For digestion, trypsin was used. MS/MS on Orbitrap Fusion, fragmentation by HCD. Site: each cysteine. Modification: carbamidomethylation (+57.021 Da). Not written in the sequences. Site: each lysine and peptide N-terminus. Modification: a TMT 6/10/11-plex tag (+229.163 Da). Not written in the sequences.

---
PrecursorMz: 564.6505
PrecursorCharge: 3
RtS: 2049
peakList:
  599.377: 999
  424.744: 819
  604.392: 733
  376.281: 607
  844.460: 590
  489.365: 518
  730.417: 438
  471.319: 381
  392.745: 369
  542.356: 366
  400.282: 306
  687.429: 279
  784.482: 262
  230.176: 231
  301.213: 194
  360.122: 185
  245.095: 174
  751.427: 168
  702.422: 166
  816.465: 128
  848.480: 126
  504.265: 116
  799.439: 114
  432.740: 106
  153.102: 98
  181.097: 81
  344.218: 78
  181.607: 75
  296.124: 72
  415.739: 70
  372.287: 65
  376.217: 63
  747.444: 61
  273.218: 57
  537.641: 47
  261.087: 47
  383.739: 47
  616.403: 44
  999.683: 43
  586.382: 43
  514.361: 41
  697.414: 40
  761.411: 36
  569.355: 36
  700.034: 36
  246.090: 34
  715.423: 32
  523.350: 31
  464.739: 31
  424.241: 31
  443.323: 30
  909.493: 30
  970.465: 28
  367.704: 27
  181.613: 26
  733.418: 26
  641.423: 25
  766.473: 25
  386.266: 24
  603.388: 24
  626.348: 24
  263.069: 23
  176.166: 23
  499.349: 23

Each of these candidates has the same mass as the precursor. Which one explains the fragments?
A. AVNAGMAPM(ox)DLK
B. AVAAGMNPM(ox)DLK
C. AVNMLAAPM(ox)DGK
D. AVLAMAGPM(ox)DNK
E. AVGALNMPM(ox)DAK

Result: B, AVAAGMNPM(ox)DLK. The b and y ions that match come to 10 for A, 14 for B, 3 for C, 4 for D and 4 for E.

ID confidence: 0.99
Ion assignments:
| m/z | ion |
|---|---|
| 376.281 | y1 |
| 489.365 | y2 |
| 604.392 | y3 |
| 751.427 | y4 |
| 376.217 | y4++ |
| 848.480 | y5 |
| 424.744 | y5++ |
| 301.213 | b1 |
| 400.282 | b2 |
| 471.319 | b3 |
| 542.356 | b4 |
| 599.377 | b5 |
| 730.417 | b6 |
| 844.460 | b7 |
| 586.382 | y3-H2O |
| 687.429 | y4-CH4SO |
| 733.418 | y4-H2O |
| 344.218 | y4-CH4SO++ |
| 367.704 | y4-NH3++ |
| 784.482 | y5-CH4SO |
| 392.745 | y5-CH4SO++ |
| 415.739 | y5-H2O++ |
| 273.218 | a1 |
| 372.287 | a2 |
| 443.323 | a3 |
| 514.361 | a4 |
| 702.422 | a6 |
| 816.465 | a7 |